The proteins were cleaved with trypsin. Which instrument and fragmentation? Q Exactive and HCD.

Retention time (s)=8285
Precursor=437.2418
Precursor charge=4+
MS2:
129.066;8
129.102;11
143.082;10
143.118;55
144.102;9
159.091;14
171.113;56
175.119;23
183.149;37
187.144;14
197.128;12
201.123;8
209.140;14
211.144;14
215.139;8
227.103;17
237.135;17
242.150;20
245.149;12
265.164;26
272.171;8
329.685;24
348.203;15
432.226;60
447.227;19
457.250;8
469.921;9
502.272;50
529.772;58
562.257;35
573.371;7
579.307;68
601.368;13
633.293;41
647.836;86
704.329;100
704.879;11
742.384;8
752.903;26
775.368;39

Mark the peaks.
y10^2 647.836; y9^2 579.307; y10^3 432.226; y8^2 529.772; int GL 171.113; int GL-28 143.118; y12^3 502.272; int LP-28 183.149; y12^2 752.903; y4^2 265.164; y5^2 329.685; y1 175.119; b3 242.150; int HV 237.135; int PIH 348.203; int LP 211.144; W immonium 159.091; int HV-28 209.140; y11^3 469.921; y2 272.171; b2 129.066

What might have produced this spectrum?
AGLPIHVWVDETRPR, high, 99%

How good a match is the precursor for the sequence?
Error +0.5 ppm vs. calculated m/z 437.2416.

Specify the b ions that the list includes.
b2 and b3.

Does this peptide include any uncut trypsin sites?
There are none.

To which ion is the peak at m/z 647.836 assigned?
The m/z 647.836 peak is y10^2, meaning the last 10 residues (HVWVDETRPR), charge 2+.